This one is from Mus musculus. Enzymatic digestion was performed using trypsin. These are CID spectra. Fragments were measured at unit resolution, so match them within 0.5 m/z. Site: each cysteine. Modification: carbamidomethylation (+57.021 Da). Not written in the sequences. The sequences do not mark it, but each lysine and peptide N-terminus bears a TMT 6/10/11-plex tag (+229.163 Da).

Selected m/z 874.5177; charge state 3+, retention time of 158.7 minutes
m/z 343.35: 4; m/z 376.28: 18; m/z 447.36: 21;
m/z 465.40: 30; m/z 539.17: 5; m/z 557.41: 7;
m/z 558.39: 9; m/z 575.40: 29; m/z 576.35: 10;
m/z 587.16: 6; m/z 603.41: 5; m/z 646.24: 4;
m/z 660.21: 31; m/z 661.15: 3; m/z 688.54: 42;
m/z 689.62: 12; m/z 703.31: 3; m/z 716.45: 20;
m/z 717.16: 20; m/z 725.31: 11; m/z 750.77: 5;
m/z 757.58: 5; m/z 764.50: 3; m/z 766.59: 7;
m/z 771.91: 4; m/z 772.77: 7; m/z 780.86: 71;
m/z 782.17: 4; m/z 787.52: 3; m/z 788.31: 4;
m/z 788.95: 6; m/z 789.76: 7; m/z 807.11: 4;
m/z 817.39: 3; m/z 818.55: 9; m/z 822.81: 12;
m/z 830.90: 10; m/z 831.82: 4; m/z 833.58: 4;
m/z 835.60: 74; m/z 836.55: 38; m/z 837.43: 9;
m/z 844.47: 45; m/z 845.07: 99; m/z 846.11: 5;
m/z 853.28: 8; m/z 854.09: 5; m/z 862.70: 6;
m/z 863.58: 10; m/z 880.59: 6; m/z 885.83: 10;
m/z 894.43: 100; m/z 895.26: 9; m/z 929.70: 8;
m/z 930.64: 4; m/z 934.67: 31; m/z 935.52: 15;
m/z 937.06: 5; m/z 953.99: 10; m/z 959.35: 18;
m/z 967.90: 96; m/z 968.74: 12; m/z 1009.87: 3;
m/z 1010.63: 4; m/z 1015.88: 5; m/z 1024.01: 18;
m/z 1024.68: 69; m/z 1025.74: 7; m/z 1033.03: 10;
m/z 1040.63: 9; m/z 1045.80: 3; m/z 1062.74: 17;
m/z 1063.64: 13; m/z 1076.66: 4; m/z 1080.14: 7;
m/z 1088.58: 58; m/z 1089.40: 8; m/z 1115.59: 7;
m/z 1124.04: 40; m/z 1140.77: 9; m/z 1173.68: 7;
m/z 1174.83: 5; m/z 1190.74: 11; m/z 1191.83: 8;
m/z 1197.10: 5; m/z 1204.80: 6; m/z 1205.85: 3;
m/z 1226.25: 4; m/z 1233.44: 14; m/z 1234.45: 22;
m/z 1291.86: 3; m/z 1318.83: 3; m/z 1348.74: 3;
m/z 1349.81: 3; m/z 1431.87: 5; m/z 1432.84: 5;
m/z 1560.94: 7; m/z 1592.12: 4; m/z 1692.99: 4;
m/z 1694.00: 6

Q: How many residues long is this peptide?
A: 16 residues in total.

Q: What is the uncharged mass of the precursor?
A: It comes to 2620.531 Da, via (m/z − 1.00728) × 3.

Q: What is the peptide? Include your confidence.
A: IKNDFQNLQQVFLQAK [high]

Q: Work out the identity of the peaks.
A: 343.35 -> b_1, 376.28 -> y_1, 447.36 -> y_2, 465.40 -> b_4 2+, 557.41 -> y_3-H2O, 558.39 -> y_3-NH3, 575.40 -> y_3, 576.35 -> y_3 isotope, 660.21 -> b_7 2+, 688.54 -> y_4, 689.62 -> y_4 isotope, 716.45 -> b_8 2+, 780.86 -> b_9 2+, 818.55 -> y_5-NH3, 835.60 -> y_5, 836.55 -> y_5 isotope, 844.47 -> b_10 2+, 894.43 -> b_11 2+, 929.70 -> b_4, 930.64 -> b_4 isotope, 934.67 -> y_6, 935.52 -> y_6 isotope, 967.90 -> b_12 2+, 1024.01 -> b_13 2+, 1062.74 -> y_7, 1063.64 -> y_7 isotope, 1076.66 -> b_5, 1088.58 -> b_14 2+, 1124.04 -> b_15 2+, 1190.74 -> y_8, 1191.83 -> y_8 isotope, 1204.80 -> b_6, 1205.85 -> b_6 isotope, 1318.83 -> b_7, 1431.87 -> b_8, 1432.84 -> b_8 isotope, 1692.99 -> y_12